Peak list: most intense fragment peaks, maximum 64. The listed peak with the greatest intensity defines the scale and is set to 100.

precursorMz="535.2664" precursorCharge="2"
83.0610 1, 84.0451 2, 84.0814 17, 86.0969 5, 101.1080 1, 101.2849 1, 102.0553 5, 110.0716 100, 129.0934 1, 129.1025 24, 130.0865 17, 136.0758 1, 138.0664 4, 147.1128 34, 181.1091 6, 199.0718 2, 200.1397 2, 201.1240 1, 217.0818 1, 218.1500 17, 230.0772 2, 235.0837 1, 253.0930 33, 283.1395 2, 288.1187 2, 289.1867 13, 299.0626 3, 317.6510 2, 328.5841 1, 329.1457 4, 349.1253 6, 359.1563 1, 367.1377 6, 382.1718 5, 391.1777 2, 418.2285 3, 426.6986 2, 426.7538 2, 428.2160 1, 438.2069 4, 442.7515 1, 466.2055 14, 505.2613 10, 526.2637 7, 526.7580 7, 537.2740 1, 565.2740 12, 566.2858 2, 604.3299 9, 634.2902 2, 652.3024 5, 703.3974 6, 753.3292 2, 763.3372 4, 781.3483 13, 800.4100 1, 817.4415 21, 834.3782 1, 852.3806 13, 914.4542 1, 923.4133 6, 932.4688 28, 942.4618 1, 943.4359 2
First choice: unassigned

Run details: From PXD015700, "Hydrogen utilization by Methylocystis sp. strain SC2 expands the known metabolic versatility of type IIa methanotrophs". Sample origin: Methylocystis hydrogenophila. Experimental condition: strain: SC2; material: cells. The sample was digested using trypsin. Tandem mass spectra were obtained on Q Exactive.